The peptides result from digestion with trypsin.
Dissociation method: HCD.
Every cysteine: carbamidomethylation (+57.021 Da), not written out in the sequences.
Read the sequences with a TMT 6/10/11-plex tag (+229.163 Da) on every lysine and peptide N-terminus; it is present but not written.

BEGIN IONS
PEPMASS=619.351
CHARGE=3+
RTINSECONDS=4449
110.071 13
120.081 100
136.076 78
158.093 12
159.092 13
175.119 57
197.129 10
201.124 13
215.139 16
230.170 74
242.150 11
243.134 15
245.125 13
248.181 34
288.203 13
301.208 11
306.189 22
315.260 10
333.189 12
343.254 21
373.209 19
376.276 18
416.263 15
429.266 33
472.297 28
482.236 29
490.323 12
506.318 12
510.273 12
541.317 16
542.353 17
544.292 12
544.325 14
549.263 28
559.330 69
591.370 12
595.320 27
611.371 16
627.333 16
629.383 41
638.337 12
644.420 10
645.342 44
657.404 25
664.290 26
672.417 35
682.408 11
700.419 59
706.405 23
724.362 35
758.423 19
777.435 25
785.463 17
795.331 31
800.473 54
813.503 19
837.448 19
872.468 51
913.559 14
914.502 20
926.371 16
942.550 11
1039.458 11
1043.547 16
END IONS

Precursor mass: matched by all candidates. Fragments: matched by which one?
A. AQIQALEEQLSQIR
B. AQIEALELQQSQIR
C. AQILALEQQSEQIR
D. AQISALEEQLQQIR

Candidate D.

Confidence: firm
Explained peaks:
| m/z | ion |
|---|---|
| 230.170 | whole tag |
| 700.419 | b5 |
| 175.119 | y1 |
| 629.383 | b4 |
| 429.266 | b2 |
| 657.404 | y5 |
| 914.502 | y7 |
| 813.503 | b6 |
| 542.353 | b3 |
| 785.463 | y6 |
| 1043.547 | y8 |
| 611.371 | b4-H2O |
| 416.263 | y3 |
| 544.325 | y4 |
| 288.203 | y2 |
| 158.093 | y1-NH3 |
| 682.408 | b5-H2O |
| 942.550 | b7 |
| 301.208 | b1 |